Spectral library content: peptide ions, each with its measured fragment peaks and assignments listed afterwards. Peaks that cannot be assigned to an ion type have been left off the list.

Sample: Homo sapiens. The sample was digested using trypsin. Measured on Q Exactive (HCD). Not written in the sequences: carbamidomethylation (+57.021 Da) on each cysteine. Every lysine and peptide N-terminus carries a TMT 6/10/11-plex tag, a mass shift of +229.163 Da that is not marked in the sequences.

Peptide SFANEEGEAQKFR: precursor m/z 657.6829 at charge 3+
120.081 | 22 <immonium F>; 175.119 | 32 <y1>; 187.072 | 10 <internal EG>; 230.170 | 100 <intact tag>; 317.202 | 26 <b1>; 436.276 | 13 <a2>
439.773 | 45 <y5 2+>; 464.270 | 27 <b2>; 532.806 | 30 <y7 2+>; 535.308 | 35 <b3>; 597.327 | 28 <y8 2+>; 649.351 | 43 <b4>
750.397 | 13 <a5>; 778.394 | 37 <b5>; 827.923 | 25 <y12 2+>; 878.541 | 14 <y5>; 907.437 | 20 <b6>; 964.457 | 18 <b7>
1064.606 | 15 <y7>; 1093.503 | 13 <b8>; 1164.542 | 11 <b9>
Confidence: 99%

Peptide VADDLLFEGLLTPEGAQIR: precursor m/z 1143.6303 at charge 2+
175.119 | 18 <y1>; 230.171 | 63 <intact tag>; 284.125 | 6 <internal PEG>; 301.244 | 31 <a1>; 329.239 | 36 <b1>; 355.163 | 5 <internal PEGA>
372.282 | 5 <a2>; 400.277 | 15 <b2>; 483.220 | 7 <internal PEGAQ>; 515.304 | 45 <b3>; 544.322 | 37 <y5>; 630.331 | 100 <b4>
715.418 | 6 <a5>; 743.416 | 41 <b5>; 753.391 | 12 <y7-NH3>; 770.416 | 27 <y7>; 828.504 | 6 <a6>; 856.500 | 39 <b6>
871.463 | 11 <y8>; 984.548 | 11 <y9>; 1003.568 | 13 <b7>; 1132.610 | 13 <b8>; 1154.655 | 33 <y11>; 1189.635 | 15 <b9>
1274.722 | 5 <a10>; 1283.699 | 14 <y12>; 1302.717 | 9 <b10>; 1415.812 | 5 <b11>; 1416.812 | 5 <b11 iso1>; 1430.766 | 21 <y13>
1543.847 | 12 <y14>; 1656.937 | 19 <y15>; 1771.965 | 14 <y16>; 1958.023 | 9 <y18>; 1959.032 | 14 <y18 iso1>
Confidence: 99%

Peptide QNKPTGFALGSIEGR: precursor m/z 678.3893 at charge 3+
158.092 | 18 <y1-NH3>; 175.119 | 24 <y1>; 215.114 | 11 <y2-NH3>; 230.170 | 100 <intact tag>; 232.140 | 78 <y2>; 330.234 | 17 <a1>
358.228 | 29 <b1>; 415.268 | 35 <b3 2+>; 472.272 | 20 <b2>; 514.318 | 11 <b5 2+>; 542.829 | 19 <b6 2+>; 616.361 | 30 <b7 2+>
618.321 | 22 <y6>; 651.881 | 58 <b8 2+>; 672.714 | 10 <p-NH3 3+>; 708.426 | 14 <b9 2+>; 731.406 | 14 <y7>; 736.932 | 21 <b10 2+>
737.436 | 22 <b10 2+ iso1>; 771.447 | 12 <b11-H2O 2+>; 771.947 | 13 <b11-H2O 2+ iso1>; 780.449 | 27 <b11 2+>; 802.441 | 20 <y8>; 838.466 | 12 <y14 2+>
1006.531 | 17 <y10>; 1107.582 | 10 <y11>; 1204.631 | 59 <y12>
Confidence: 99%

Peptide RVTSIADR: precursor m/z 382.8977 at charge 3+
158.092 | 22 <y1-NH3>; 175.119 | 100 <y1>; 193.640 | 19 <b1 2+>; 230.170 | 18 <intact tag>; 273.119 | 14 <y2-NH3>; 290.145 | 10 <y2>
337.214 | 19 <b4 2+>; 344.157 | 10 <y3-NH3>; 361.183 | 65 <y3>; 376.894 | 7 <p-H2O 3+>; 393.756 | 15 <b5 2+>; 429.274 | 14 <b6 2+>
468.313 | 23 <b2-NH3>; 474.267 | 29 <y4>; 486.788 | 27 <b7 2+>; 561.299 | 30 <y5>; 569.360 | 13 <b3-NH3>; 656.393 | 25 <b4-NH3>
662.346 | 12 <y6>; 761.415 | 9 <y7>
Confidence: 99%